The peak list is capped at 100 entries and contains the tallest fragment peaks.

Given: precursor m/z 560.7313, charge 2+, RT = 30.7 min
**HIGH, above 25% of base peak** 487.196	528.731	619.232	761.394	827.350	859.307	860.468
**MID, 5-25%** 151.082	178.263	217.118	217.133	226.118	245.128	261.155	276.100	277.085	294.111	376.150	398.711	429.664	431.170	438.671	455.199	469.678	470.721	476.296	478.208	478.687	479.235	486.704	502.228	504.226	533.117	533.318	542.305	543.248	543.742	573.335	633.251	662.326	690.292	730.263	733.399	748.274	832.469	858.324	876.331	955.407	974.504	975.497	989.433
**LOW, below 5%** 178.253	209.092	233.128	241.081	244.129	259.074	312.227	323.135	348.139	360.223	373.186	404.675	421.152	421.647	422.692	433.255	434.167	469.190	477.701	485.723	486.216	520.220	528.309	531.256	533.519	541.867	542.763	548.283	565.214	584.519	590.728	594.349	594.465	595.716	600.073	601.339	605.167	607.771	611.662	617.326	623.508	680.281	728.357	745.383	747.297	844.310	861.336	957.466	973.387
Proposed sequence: FPQEGMHQM(+15.99), 0.99
Theoretical neutral mass: 1119.4478 Da
Mass error: +0.3 ppm
Matched intensity: 49%
Bond coverage: 7 of 8
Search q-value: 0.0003
Species: Homo sapiens
Order not shown by the fragments: G5-M6
Assignments:
a2	217.13
int(PQ)	226.12
b2	245.13
y2-H2O	276.10
y2-NH3	277.09
y2	294.11
b3	373.19
y7-H2O²⁺	429.66
y3	431.17
y7²⁺	438.67
y8-CH4SO²⁺	455.20
b8²⁺	478.21
y8-NH3²⁺	478.69
y8²⁺	487.20
b4	502.23
precursor-CH4SO²⁺	528.73
y5	619.23
int(PQEGMH)	680.28
b6	690.29
y6-H2O	730.26
y6	748.27
b7	827.35
y7-H2O	858.32
y7-NH3	859.31
y7	876.33
b8	955.41
y8	973.39
Another precursor seems to contribute: YPDQENNKL (2+), giving b3 376.15, y5 617.33, b5 633.25, y6 745.38, b6 747.30, b7 861.34, y8 957.47, b8 989.43

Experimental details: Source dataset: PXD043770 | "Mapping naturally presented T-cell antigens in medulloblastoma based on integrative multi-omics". Source species: Homo sapiens. Sample details: material: brain tumor tissue; clinical group: medulloblastoma; extract: HLA class I immunoprecipitation (W6/32). Measurement was carried out with no protease digestion. The spectra come from Orbitrap Fusion Lumos, and fragmentation was by CID.